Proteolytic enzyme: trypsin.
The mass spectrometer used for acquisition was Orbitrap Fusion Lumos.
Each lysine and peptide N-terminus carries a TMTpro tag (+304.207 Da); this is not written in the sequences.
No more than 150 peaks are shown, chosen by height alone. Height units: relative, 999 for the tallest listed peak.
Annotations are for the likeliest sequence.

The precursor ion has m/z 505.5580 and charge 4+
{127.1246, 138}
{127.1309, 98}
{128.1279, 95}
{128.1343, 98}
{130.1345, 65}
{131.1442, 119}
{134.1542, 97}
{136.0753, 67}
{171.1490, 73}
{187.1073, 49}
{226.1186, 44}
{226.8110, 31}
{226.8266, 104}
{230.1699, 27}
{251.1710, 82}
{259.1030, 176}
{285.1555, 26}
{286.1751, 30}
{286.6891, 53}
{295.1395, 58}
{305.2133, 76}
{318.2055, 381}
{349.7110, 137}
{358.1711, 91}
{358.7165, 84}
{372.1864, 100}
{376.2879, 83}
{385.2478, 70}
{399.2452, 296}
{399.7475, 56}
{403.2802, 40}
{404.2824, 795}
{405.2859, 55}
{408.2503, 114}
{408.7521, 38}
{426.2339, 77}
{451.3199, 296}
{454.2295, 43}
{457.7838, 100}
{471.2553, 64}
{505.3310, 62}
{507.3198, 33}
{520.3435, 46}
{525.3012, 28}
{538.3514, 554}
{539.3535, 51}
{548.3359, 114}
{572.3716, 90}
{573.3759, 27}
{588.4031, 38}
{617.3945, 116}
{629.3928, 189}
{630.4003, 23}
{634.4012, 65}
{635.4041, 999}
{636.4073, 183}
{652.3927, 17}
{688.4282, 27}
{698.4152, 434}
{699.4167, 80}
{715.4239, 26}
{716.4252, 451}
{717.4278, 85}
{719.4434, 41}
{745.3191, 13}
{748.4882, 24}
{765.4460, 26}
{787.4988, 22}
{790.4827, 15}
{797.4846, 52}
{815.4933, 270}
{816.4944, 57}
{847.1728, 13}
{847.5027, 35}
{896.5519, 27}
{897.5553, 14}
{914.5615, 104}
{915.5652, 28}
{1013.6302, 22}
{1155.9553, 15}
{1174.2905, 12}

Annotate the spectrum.
127.1246 (tag reporter), 127.1309 (tag reporter), 128.1279 (tag reporter), 128.1343 (tag reporter), 130.1345 (tag reporter), 131.1442 (tag reporter), 134.1542 (tag reporter), 187.1073 (internal SV), 226.1186 (internal PAG), 259.1030 (internal SGN), 285.1555 (internal GNL), 286.1751 (internal SVV), 305.2133 (cleaved tag), 318.2055 (y3++), 358.1711 (internal VSGN), 372.1864 (internal SGNL), 376.2879 (a1), 404.2824 (b1), 405.2859 (b1 13C), 451.3199 (y1), 520.3435 (y2-H2O), 538.3514 (y2), 539.3535 (y2 13C), 572.3716 (b3), 573.3759 (b3 13C), 617.3945 (y3-H2O), 629.3928 (b4), 630.4003 (b4 13C), 635.4041 (y3), 636.4073 (y3 13C), 652.3927 (y10++), 688.4282 (a5), 698.4152 (b5-H2O), 699.4167 (b5-H2O 13C), 715.4239 (y12-H2O++), 716.4252 (b5), 717.4278 (b5 13C), 748.4882 (y4), 787.4988 (a6), 797.4846 (b6-H2O), 815.4933 (b6), 816.4944 (b6 13C), 896.5519 (b7-H2O), 897.5553 (b7-H2O 13C), 914.5615 (b7), 915.5652 (b7 13C), 1013.6302 (b8)

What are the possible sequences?
VPAGSVVVSGNLPSK, probability 99%

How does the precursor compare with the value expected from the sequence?
Calculated m/z 505.5578 implies an error of +0.4 ppm.

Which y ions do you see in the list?
y1, y2, y3, y4 and y10.